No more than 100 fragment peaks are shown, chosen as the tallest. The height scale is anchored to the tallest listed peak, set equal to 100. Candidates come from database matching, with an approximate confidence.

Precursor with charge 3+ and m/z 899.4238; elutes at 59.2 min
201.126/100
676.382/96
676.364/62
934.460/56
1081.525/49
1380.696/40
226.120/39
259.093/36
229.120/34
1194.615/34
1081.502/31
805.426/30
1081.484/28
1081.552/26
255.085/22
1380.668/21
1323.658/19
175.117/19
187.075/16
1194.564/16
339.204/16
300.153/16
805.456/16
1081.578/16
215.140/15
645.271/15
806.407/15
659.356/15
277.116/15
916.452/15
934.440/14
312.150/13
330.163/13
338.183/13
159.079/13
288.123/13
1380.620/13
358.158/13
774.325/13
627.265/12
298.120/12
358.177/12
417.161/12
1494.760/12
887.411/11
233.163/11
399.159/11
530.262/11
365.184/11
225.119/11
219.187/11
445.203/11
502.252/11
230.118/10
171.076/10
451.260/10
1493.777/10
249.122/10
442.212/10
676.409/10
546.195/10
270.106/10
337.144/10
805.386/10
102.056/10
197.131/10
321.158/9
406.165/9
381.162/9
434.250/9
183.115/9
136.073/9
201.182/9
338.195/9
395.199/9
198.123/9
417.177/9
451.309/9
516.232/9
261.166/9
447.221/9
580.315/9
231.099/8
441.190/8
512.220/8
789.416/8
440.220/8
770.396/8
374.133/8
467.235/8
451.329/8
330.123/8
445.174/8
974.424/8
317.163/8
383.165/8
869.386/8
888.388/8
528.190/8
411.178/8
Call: DLESAEELSTQIGELFEEPQIYR
Certainty: very high, 99%
Modifications: none
Elemental formula: C118H182N28O44
Precursor error: -13.7 ppm
Bond coverage: 19 of 22
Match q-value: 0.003
Observed mass: 2695.250 Da
Peak identities: 201.126 -> a2, 676.382 -> y5, 934.460 -> y7, 1081.525 -> y8, 226.120 -> int(PQ), 259.093 -> int(EE), 229.120 -> b2, 1194.615 -> y9, 805.426 -> y6, 1380.668 -> y11, 1323.658 -> y10, 175.117 -> y1, 187.075 -> int(GE), 339.204 -> int(PQI), 300.153 -> int(IGE), 645.271 -> b6, 659.356 -> y5-NH3, 277.116 -> int(FE), 916.452 -> y7-H2O, 330.163 -> a3, 338.183 -> y2, 159.079 -> int(SA), 288.123 -> int(ESA), 358.158 -> b3, 774.325 -> b7, 627.265 -> b6-H2O, 417.161 -> int(ESAE), 1494.760 -> y12 isotope, 887.411 -> b8, 445.203 -> b4, 230.118 -> int(TQ), 451.260 -> y3, 1493.777 -> y12, 249.122 -> int(FE-CO), 270.106 -> int(ESA-H2O), 102.056 -> E immonium, 321.158 -> y2-NH3, 406.165 -> int(FEE), 434.250 -> y3-NH3, 136.073 -> Y immonium, 198.123 -> int(PQ-CO), 516.232 -> b5, 447.221 -> int(GELF), 231.099 -> int(EE-CO), 974.424 -> b9, 869.386 -> b8-H2O

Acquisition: Sample source (organism): Arachis hypogaea. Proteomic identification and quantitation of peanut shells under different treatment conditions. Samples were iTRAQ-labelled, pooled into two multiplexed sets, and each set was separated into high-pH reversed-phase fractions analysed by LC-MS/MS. Sample conditions: run type: fraction series; material: shell; extract: high-pH reversed-phase peptide fraction; itraq channels: mixed treatment conditions. Proteins were proteolysed with trypsin. Source instrument: TripleTOF 5600.